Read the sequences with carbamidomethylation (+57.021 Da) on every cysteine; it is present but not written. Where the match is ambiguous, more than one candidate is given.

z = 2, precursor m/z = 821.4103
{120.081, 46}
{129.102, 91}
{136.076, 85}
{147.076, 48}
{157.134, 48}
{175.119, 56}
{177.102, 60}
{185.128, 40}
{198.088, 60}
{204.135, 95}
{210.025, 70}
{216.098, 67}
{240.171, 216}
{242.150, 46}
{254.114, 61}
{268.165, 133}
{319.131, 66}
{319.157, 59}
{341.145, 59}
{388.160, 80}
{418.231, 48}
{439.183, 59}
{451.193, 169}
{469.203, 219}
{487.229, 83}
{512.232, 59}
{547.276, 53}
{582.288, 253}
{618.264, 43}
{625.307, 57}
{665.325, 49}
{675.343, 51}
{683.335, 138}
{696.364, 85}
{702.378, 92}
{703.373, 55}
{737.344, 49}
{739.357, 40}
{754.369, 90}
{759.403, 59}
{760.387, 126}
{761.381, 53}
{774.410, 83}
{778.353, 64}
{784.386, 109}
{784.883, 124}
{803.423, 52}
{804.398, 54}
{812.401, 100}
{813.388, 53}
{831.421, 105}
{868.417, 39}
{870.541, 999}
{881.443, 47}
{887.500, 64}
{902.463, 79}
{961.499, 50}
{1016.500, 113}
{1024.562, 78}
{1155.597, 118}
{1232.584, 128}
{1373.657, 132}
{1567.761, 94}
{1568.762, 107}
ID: YSHVMHIVSQVEGR
Posterior probability: 99%
Mods: none; Calculated mass: 1640.8093 Da; Mass error: -2.0 ppm; Bond coverage: 8 of 13; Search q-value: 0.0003; Neutral mass: 1640.806 Da
Peak assignments:
136.076: Y immonium
175.119: y1
388.160: b3
487.229: b4
618.264: b5
675.343: y6
696.364: y12++
774.410: y7
812.401: precursor-H2O++
868.417: b7
887.500: y8
1024.562: y9
1155.597: y10

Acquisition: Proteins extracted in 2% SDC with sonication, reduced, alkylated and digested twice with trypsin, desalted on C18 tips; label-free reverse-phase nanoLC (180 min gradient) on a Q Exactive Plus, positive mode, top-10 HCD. Digestion was done with trypsin. Spectra were acquired by HCD fragmentation.